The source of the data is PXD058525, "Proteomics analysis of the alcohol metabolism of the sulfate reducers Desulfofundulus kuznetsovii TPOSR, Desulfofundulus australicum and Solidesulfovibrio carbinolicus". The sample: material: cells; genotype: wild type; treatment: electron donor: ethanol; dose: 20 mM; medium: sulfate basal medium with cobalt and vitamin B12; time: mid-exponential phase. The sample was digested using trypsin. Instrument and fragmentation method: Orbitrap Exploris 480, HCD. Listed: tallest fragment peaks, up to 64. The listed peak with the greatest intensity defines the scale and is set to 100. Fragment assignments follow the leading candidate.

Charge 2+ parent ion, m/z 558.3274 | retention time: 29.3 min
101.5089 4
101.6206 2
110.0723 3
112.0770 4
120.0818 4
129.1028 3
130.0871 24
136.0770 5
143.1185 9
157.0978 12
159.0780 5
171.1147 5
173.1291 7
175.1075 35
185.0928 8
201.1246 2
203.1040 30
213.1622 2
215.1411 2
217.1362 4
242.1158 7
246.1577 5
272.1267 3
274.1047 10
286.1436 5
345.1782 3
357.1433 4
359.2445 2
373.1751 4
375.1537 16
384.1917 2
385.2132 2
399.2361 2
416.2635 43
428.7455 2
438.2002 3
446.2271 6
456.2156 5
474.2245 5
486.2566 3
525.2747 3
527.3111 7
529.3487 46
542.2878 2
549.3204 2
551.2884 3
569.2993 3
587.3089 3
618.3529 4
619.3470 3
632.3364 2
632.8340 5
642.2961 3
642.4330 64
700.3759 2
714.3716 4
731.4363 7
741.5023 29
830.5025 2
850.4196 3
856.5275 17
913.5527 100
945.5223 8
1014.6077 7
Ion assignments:
246.1577 → y2
359.2445 → y3
416.2635 → y4
529.3487 → y5
642.4330 → y6
741.5023 → y7
856.5275 → y8
913.5527 → y9
1014.6077 → y10
203.1040 → b2
375.1537 → b4
474.2245 → b5
587.3089 → b6
399.2361 → y4-NH3
185.0928 → b2-H2O
242.1158 → b3-H2O
357.1433 → b4-H2O
456.2156 → b5-H2O
569.2993 → b6-H2O
175.1075 → a2
446.2271 → a5
549.3204 → parent-H2O++
159.0780 → TG internal
213.1622 → VL internal
272.1267 → GDV internal
274.1047 → TGD internal
373.1751 → TGDV internal
Sequence: TTGDVLLGLAR - 99%
Modifications: none; Precursor error: +5.0 ppm; Share of listed intensity explained: 73%; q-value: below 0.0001; Protein match: Molybdopterin oxidoreductase (C3Y92_08225, A0A4P6HJE4); Order not shown by the fragments: A10-R11
Probably mixed in: AVDVLESLAAK (2+, m/z 558.32): b2 171.1147, b3 286.1436, b4 385.2132, y6 618.3529, b7 714.3716, y7 731.4363, y8 830.5025